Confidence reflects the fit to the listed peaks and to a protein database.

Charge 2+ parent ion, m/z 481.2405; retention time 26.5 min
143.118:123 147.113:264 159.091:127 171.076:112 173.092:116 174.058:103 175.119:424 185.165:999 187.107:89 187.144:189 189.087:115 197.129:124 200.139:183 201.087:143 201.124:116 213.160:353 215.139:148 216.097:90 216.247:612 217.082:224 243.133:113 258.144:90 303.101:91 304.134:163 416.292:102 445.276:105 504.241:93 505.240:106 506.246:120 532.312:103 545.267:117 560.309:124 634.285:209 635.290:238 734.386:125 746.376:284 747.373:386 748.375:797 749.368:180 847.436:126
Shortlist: {"TNWDGLQK": "probable, 90%"}
Monoisotopic mass: 960.4665 Da | Precursor error: -0.0 ppm | Share of listed intensity explained: 13% | Source protein: Dystonin (DST, A0AAA9SCC2) | Location: 5016-5023 | Precursor neutral mass: 960.466 Da
Explained peaks: 746.376 [y6] | 147.113 [y1] | 159.091 [imm. W] | 560.309 [y5] | 445.276 [y4] | 258.144 [y2-NH3] | 216.097 [b2]

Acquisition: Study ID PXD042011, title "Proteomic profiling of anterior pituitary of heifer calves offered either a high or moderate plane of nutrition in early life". Source organism: Bos taurus. Sample conditions: material: anterior pituitary; time: 21 weeks of age. The proteins were cleaved with trypsin. Peptides were fragmented with HCD and the spectra were recorded on Q Exactive HF.